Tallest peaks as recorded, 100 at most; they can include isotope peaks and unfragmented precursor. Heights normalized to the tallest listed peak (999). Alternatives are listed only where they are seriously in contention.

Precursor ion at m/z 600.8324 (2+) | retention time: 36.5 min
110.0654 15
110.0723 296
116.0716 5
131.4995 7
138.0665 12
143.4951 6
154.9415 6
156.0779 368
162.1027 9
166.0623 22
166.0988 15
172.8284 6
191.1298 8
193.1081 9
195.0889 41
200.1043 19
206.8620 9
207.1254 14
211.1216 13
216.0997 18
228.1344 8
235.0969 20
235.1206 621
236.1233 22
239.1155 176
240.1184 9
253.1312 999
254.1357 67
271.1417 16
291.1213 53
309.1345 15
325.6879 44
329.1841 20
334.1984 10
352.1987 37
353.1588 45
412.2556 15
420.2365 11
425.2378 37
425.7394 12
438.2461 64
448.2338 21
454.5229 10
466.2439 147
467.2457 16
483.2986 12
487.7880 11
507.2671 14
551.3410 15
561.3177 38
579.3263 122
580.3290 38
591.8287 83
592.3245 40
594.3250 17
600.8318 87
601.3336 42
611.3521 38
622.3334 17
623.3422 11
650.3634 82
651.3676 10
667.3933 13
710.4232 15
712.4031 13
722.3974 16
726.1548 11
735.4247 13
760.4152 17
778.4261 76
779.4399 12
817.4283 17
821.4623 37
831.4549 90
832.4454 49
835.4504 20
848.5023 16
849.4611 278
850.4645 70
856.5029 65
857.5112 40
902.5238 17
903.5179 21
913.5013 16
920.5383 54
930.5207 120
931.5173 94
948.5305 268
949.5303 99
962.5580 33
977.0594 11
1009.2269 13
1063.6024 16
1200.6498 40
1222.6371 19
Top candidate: HTNIIAQAVPH
Conf.: 99%
Close rivals: none
Modified residues: none
Formula: C53H85N17O15
Calculated monoisotopic mass: 1199.6411 Da
Precursor mass error: +7.6 ppm
Matched intensity: 86%
Bond coverage: 10 of 10
Taxon: Homo sapiens
Neutral mass: 1199.650 Da
Ions assigned: 110.0723 immonium H, 138.0665 y1-H2O, 156.0779 y1, 200.1043 int AQ, 211.1216 a2, 216.0997 int TN, 228.1344 int NI, 235.1206 y2-H2O, 236.1233 y2-H2O M+1, 239.1155 b2, 240.1184 b2 M+1, 253.1312 y2, 254.1357 y2 M+1, 271.1417 int AQA, 325.6879 b6 2+, 329.1841 int TNI, 352.1987 y3, 353.1588 b3, 412.2556 int NIIA, 425.2378 b8 2+, 425.7394 b8 2+ M+1, 438.2461 a4, 448.2338 b4-H2O, 466.2439 b4, 467.2457 b4 M+1, 561.3177 b5-H2O, 579.3263 b5, 580.3290 b5 M+1, 591.8287 prec-H2O 2+, 600.8318 prec 2+, 601.3336 prec 2+ M+1, 622.3334 y6, 623.3422 y6 M+1, 650.3634 b6, 651.3676 b6 M+1, 735.4247 y7, 760.4152 b7-H2O, 778.4261 b7, 831.4549 b8-H2O, 832.4454 b8-NH3, 848.5023 y8, 849.4611 b8, 850.4645 b8 M+1, 920.5383 a9, 930.5207 b9-H2O, 931.5173 b9-H2O M+1, 948.5305 b9, 949.5303 b9 M+1, 962.5580 y9, 1063.6024 y10, 1200.6498 prec

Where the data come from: Sample origin: Homo sapiens. Dissociation method: HCD.